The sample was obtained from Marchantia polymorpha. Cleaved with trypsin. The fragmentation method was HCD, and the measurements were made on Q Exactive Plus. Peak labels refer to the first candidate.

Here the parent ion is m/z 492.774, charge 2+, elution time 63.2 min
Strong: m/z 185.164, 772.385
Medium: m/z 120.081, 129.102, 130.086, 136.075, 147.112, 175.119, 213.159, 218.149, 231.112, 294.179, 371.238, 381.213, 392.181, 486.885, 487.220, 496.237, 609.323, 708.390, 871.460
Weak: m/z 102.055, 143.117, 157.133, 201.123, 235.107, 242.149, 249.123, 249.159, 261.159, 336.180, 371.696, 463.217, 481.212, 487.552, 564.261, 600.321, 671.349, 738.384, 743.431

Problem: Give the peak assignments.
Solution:
y1+	147.11
y2+	218.15
y3+	381.21
y4+	496.24
y5+	609.32
y6+	772.39
y7+	871.46
b2+	213.16
y1-H2O+	129.10
y1-NH3+	130.09
y2-NH3+	201.12
a2+	185.16
internal-YA	235.11
internal-YLD	392.18
internal-LDYA	463.22
imm(Y)	136.08

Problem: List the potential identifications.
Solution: LVYLDYAK (firm, 99%)

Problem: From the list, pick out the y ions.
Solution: y1, y2, y3, y4, y5, y6 and y7.